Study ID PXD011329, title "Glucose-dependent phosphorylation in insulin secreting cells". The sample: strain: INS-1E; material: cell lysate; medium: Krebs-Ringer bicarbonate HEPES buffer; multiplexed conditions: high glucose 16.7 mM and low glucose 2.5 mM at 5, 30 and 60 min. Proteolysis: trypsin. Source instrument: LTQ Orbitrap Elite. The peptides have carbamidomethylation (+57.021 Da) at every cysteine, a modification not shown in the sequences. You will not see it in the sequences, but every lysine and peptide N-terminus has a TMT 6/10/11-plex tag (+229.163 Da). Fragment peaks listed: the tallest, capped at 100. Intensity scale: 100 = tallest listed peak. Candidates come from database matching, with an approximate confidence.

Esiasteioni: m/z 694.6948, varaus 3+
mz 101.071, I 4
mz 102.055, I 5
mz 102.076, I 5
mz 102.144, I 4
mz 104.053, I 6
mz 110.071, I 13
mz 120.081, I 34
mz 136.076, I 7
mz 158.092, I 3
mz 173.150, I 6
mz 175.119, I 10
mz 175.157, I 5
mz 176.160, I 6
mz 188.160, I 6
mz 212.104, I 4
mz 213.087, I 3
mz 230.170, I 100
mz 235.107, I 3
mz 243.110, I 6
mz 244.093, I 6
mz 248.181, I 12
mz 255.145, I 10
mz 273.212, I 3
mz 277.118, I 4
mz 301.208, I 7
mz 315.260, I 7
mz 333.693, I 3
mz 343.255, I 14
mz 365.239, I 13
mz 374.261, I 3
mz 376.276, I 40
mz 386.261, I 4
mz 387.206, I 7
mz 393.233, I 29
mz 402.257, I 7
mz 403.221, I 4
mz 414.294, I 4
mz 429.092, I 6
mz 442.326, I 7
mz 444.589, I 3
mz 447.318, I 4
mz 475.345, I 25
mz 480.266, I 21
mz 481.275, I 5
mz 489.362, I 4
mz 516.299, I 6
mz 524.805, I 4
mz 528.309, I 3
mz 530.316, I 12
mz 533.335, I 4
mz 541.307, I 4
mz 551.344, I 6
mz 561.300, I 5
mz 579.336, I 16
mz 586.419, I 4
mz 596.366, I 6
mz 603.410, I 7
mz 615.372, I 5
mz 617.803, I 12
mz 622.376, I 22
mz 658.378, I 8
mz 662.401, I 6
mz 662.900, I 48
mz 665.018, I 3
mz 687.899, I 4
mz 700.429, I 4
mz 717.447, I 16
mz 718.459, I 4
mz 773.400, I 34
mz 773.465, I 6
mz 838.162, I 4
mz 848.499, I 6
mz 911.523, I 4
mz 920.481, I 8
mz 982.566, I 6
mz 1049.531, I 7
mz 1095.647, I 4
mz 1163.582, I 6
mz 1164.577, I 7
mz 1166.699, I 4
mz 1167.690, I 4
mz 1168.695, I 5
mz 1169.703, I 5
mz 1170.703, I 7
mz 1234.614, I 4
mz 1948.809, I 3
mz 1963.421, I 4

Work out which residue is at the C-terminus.
Lysine, symbol K.

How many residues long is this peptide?
Length: 14 residues.

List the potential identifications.
ATQQDFENAMNQVK
Probability correct: 0.99

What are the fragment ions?
y1 at 376.276, y2 at 475.345, y3 at 603.410, y4 at 717.447, y5 at 848.499, b1 at 301.208, b2 at 402.257, b3 at 530.316, b4 at 658.378, b5 at 773.400, b6 at 920.481, b9 at 1234.614, y4-NH3 at 700.429, a1 at 273.212, a2 at 374.261, imm Q at 101.071, imm E at 102.055, imm M at 104.053, imm F at 120.081, whole tag at 230.170